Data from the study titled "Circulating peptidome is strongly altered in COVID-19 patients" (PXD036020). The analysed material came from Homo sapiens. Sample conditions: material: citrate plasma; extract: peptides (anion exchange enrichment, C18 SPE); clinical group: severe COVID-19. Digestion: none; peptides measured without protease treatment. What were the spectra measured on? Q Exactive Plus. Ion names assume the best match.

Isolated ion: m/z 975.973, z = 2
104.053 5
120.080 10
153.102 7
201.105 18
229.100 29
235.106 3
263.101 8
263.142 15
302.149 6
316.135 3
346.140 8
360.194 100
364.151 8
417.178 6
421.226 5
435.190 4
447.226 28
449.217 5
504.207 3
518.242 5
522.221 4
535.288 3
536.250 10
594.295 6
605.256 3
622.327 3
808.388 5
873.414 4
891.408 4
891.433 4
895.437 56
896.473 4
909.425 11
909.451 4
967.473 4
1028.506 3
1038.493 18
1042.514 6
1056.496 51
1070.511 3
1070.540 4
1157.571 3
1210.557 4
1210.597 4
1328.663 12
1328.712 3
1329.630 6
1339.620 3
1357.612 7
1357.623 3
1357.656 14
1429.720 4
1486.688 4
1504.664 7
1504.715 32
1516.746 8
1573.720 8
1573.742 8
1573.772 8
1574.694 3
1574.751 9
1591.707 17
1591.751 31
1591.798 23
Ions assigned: 263.142 (y2 +ML) | 360.194 (y3 +P) | 447.226 (y4 +S) | 594.295 (y5 +F) | 895.437 (y8 +PGF) | 1042.514 (y9 +F) | 1328.663 (y12 +GKT) | 1429.720 (y13 +T) | 1516.746 (y14 +S) | 263.101 (b2 +FD) | 364.151 (b3 +T) | 435.190 (b4 +A) | 522.221 (b5 +S) | 808.388 (b8 +TGK) | 909.425 (b9 +T) | 1056.496 (b10 +F) | 1210.557 (b12 +PG) | 1357.656 (b13 +F) | 1504.715 (b14 +F) | 1591.751 (b15 +S) | 346.140 (b3-H2O) | 417.178 (b4-H2O) | 504.207 (b5-H2O) | 605.256 (b6-H2O) | 891.433 (b9-H2O) | 1038.493 (b10-H2O) | 1339.620 (b13-H2O) | 1486.688 (b14-H2O) | 1573.742 (b15-H2O) | 1574.694 (b15-NH3) | 235.106 (a2) | 1028.506 (a10) | 1329.630 (a13) | 967.473 (precursor-NH3++) | 201.105 (internal PM-CO) | 229.100 (internal PM) | 302.149 (internal FPG) | 316.135 (internal SPM) | 449.217 (internal FPGF) | 536.250 (internal PGFFS) | 104.053 (immonium M) | 120.080 (immonium F) | 1574.751 (b15-H2O isotope)
Top hit: FDTASTGKTFPGFFSPML
Est. probability: 0.99
Modified residues: none; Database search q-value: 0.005; Protein match: Fibrinogen alpha chain (FGA, P02671); Position in protein: 520-537; Precursor neutral mass: 1949.931 Da; Stretches of unproven order: F1-D2, G7-K8, P11-G12, M17-L18